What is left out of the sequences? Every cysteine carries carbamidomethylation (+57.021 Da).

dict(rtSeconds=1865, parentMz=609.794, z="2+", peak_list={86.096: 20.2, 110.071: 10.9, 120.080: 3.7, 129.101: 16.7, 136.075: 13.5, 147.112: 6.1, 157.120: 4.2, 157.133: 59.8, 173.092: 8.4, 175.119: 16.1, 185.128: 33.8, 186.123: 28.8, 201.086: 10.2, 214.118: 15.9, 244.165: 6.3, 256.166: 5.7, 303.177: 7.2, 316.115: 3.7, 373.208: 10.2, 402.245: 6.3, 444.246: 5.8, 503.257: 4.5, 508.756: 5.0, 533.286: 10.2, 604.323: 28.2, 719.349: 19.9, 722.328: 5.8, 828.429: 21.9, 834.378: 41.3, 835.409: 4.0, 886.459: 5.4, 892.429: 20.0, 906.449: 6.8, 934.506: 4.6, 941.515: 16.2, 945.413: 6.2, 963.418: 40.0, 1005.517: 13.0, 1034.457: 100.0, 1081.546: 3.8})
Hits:
- AIAEDDAMVQR (99%)
Mods: none
Elemental formula: C49H83N15O19S
Matched intensity: 64%
Bonds covered: 9 of 10
Source protein: WD domain, G-beta repeat-containing protein (TGME49_248290, S8G9M5)
Measured neutral mass: 1217.573 Da
Order not fixed by the main ion series: A1-I2
Assigned peaks: 175.119 y1; 303.177 y2; 402.245 y3; 533.286 y4; 604.323 y5; 719.349 y6; 834.378 y7; 963.418 y8; 1034.457 y9; 185.128 b2; 256.166 b3; 945.413 y8-H2O; 157.133 a2; 173.092 internal AE-CO; 201.086 internal AE; 316.115 internal AED; 86.096 imm L/I

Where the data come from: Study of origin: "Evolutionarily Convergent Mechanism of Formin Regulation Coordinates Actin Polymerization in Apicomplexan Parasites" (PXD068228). organism=Toxoplasma gondii ME49. Sample details: strain: ME49; extract: in-gel tryptic digest. Protease used: trypsin. The experiment used Orbitrap Eclipse as its mass spectrometer.